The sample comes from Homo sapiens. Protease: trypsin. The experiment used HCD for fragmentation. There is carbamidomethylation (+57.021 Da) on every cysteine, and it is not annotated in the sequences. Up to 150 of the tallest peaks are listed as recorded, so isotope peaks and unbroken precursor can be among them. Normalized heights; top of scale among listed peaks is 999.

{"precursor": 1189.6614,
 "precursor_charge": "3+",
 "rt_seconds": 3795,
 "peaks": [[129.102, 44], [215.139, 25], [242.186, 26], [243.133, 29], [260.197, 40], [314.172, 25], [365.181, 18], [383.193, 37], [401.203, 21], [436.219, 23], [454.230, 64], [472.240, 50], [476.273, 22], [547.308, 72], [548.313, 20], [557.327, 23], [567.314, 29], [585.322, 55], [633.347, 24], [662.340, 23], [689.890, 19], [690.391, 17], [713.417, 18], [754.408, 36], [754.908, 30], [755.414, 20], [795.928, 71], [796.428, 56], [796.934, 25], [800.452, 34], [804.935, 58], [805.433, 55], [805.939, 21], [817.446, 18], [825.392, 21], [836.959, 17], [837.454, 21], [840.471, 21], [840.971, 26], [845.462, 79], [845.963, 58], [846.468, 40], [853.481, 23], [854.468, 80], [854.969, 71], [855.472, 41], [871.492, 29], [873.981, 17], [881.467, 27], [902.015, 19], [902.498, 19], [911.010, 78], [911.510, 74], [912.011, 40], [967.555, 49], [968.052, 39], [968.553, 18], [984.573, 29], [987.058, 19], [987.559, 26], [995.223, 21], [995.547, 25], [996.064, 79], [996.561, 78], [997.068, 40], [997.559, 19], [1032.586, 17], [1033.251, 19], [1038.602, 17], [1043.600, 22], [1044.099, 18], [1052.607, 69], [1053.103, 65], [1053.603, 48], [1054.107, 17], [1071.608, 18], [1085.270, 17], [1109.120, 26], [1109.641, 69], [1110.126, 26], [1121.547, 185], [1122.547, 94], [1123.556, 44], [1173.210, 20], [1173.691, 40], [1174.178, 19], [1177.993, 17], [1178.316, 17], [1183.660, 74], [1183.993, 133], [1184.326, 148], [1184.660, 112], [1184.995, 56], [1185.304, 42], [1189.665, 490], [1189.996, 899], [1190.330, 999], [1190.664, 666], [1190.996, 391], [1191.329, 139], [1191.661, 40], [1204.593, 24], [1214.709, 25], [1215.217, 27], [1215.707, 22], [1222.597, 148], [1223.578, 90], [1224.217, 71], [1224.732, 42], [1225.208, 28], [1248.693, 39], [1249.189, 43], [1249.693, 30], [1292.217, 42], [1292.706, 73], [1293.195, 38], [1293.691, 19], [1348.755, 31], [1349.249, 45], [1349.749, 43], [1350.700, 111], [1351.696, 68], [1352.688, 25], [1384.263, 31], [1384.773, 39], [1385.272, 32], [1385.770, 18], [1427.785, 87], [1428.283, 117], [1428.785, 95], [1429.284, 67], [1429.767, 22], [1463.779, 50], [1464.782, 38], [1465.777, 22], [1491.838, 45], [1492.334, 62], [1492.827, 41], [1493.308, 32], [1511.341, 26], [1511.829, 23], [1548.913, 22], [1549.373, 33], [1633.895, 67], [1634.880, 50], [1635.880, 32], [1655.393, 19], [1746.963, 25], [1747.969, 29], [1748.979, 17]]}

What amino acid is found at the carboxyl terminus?
K (lysine).

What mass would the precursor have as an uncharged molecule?
Taking the proton mass 1.00728 off the m/z and then multiplying by 3 gives 3565.962 Da.

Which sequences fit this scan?
ELASALKSALSGHLETVILGLLKTPAQYDASELK
Confidence in the match: 0.99

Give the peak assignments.
129.102 y1-H2O
215.139 a2
242.186 y2-H2O
243.133 b2
260.197 y2
314.172 b3
383.193 b4-H2O
401.203 b4
454.230 b5-H2O
472.240 b5
476.273 y4
547.308 y5
548.313 y5 13C
557.327 a6
567.314 b6-H2O
585.322 b6
633.347 b13++
662.340 y6
689.890 b14++
690.391 b14++ 13C
713.417 b7
754.408 b15++
754.908 b15++ 13C
755.414 b15++ 13C2
795.928 b16-H2O++
796.428 b16-H2O++ 13C
796.934 b16-H2O++ 13C2
800.452 b8
804.935 b16++
805.433 b16++ 13C
805.939 b16++ 13C2
817.446 y15++
825.392 y7
845.462 b17-H2O++
845.963 b17-H2O++ 13C
846.468 b17-H2O++ 13C2
853.481 b9-H2O
854.468 b17++
854.969 b17++ 13C
855.472 b17++ 13C2
871.492 b9
873.981 y16++
902.015 b18-H2O++
902.498 b18-NH3++
911.010 b18++
911.510 b18++ 13C
912.011 b18++ 13C2
967.555 b19++
968.052 b19++ 13C
968.553 b19++ 13C2
984.573 b10
987.058 b20-H2O++
987.559 b20-NH3++
996.064 b20++
996.561 b20++ 13C
997.068 b20++ 13C2
1043.600 b21-H2O++
1044.099 b21-H2O++ 13C
1052.607 b21++
1053.103 b21++ 13C
1053.603 b21++ 13C2
1054.107 b21++ 13C3
1071.608 b11
1085.270 y31+++
1121.547 y10
1122.547 y10 13C
1123.556 y10 13C2
1173.210 b23++
1183.660 precursor-H2O+++
1183.993 precursor-H2O+++ 13C
1184.326 precursor-H2O+++ 13C2
1184.660 precursor-H2O+++ 13C3
1189.665 precursor+++
1189.996 precursor+++ 13C
1190.330 precursor+++ 13C2
1190.664 precursor+++ 13C3
1204.593 y11-H2O
1214.709 b24-H2O++
1215.217 b24-H2O++ 13C
1222.597 y11
1248.693 y23++
1249.189 y23++ 13C
1249.693 y23++ 13C2
1292.217 y24++
1348.755 y25++
1349.249 y25++ 13C
1349.749 y25++ 13C2
1350.700 y12
1351.696 y12 13C
1352.688 y12 13C2
1384.263 y26++
1384.773 y26++ 13C
1385.272 y26++ 13C2
1385.770 y26++ 13C3
1427.785 y27++
1428.283 y27++ 13C
1428.785 y27++ 13C2
1429.284 y27++ 13C3
1463.779 y13
1464.782 y13 13C
1465.777 y13 13C2
1491.838 y28++
1492.334 y28++ 13C
1492.827 y28++ 13C2
1633.895 y15
1746.963 y16
1747.969 y16 13C
1748.979 y16 13C2